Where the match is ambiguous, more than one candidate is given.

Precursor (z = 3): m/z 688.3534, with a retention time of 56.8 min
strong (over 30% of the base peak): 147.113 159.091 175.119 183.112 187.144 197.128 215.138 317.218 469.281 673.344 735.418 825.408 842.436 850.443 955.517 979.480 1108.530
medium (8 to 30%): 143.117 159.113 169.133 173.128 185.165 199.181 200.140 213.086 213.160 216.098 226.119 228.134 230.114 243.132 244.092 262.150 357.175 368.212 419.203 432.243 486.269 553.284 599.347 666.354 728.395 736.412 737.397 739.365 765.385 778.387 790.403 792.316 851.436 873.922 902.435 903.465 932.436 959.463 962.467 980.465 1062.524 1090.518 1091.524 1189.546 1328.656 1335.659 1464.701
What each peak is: 147.113 is y1, 1108.530 is y9, 317.218 is y3, 979.480 is y8, 842.436 is b8, 735.418 is y6, 850.443 is y7, 215.138 is internal IE-28, 825.408 is b8-17, 955.517 is b9, 183.112 is b2-17, 419.203 is internal DFR, 228.134 is internal NI, 1335.659 is y11, 599.347 is b6, 200.140 is b2, 962.467 is y8-17, 873.922 is b15^2, 728.395 is b7, 244.092 is internal EN, 1090.518 is y9-18, 959.463 is y17-17^2, 1464.701 is y12, 368.212 is y6^2, 216.098 is internal EN-28, 432.243 is y4, 902.435 is b16^2, 243.132 is internal IE, 486.269 is b5, 357.175 is internal IEN, 159.113 is y3^2, 230.114 is internal TQ
Ranked matches:
1) KAGTQIENIEEDFRN(deam)GLK [confident]
Precursor error: +2.6 ppm
Intensity explained: 58%
Backbone bonds with an ion: 13 of 17
Protein's organism: Dreissena polymorpha

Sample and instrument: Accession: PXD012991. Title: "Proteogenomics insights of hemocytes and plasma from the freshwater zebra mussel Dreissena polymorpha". Taxonomy: Dreissena polymorpha. The digest was prepared with trypsin. What were the spectra measured on? Q Exactive.